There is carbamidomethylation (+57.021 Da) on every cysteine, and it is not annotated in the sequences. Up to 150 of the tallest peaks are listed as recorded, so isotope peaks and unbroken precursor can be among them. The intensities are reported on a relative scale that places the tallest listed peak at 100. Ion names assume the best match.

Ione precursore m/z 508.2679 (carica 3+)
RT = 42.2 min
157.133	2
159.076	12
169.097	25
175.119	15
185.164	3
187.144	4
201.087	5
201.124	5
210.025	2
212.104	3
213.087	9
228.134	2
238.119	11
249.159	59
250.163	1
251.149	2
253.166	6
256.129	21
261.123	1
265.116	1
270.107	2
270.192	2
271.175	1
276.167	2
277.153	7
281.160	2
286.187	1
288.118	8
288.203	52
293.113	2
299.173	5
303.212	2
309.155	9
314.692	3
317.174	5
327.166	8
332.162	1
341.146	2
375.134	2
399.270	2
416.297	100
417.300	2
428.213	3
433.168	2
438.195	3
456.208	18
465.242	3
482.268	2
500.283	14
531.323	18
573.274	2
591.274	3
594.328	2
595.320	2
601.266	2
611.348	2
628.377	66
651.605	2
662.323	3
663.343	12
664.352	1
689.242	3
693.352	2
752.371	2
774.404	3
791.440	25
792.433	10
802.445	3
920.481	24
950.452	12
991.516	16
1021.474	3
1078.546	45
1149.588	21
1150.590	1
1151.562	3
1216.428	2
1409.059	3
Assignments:
y2 +RK 303.212
y3 +L 416.297
y4 +D 531.323
y5 +P 628.377
y5²⁺ 314.692
y6 +Y 791.440
y7 +E 920.481
y8 +A 991.516
y9 +S 1078.546
y10 +A 1149.588
b2 +IY 277.153
y2-NH3 286.187
y3-NH3 399.270
y5-NH3 611.348
a2 249.159
int(AS) 159.076
int(PA) 169.097
int(AE) 201.087
int(PD) 213.087
int(PAS-H2O) 238.119
int(PAS) 256.129
int(YP) 261.123
int(EY-CO) 265.116
int(SAE-H2O) 270.107
int(LR) 270.192
int(SAE) 288.118
int(EY) 293.113
int(PASA) 327.166
int(YPA) 332.162
int(PASAE) 456.208
int(PDLR) 482.268
a2 13C 250.163
y3 13C 417.300
y10 13C 1150.590
Best match: IYPASAEYPDLRK (confidence 0.75); LYPASAEYPDLRK (confidence 0.25)
Precursor neutral mass: 1521.782 Da

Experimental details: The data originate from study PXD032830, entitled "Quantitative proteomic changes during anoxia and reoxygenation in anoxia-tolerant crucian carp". Cleavage enzyme: trypsin. Tandem mass spectra were obtained on Q Exactive.